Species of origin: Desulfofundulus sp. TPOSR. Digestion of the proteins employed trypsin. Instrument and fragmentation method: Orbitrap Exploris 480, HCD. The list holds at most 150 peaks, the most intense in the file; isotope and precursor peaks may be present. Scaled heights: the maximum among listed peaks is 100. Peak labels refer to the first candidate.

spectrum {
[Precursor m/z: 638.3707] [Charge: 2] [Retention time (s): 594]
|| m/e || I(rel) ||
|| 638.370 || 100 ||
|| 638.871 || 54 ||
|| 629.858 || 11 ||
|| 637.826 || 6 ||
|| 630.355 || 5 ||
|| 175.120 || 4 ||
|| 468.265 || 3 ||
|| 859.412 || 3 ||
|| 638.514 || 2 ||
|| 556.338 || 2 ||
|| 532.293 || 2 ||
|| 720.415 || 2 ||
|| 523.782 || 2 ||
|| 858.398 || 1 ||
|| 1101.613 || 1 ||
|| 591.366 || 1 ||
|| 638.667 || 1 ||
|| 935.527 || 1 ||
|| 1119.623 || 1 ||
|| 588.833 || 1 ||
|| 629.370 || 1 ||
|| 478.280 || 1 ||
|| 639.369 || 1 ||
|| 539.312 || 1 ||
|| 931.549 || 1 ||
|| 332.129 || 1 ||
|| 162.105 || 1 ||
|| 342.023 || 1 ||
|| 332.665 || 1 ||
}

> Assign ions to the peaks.
175.120 → y1 +R
556.338 → y5
935.527 → y8 +HLE
468.265 → y8(2+)
532.293 → y9(2+) +Q
588.833 → y10(2+) +L
478.280 → b4
591.366 → b5 +L
720.415 → b6 +E
1101.613 → b10
539.312 → y5-NH3
523.782 → y9-NH3(2+)
629.370 → p-H2O(2+)
629.858 → p-NH3(2+)
638.370 → p(2+)
630.355 → p-NH3(2+) 13C
638.871 → p(2+) 13C
639.369 → p(2+) 13C2

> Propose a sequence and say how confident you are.
VLQHLEGRPAR
Conf.: 0.99

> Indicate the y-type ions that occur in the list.
y1, y5, y8, y9 and y10.

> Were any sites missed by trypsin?
Count: 0.

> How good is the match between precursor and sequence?
m/z calculated: 638.3677. Resulting error: +4.8 ppm.

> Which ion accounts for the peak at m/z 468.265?
m/z 468.265 represents y8(2+), namely the last 8 residues (HLEGRPAR), charge 2+.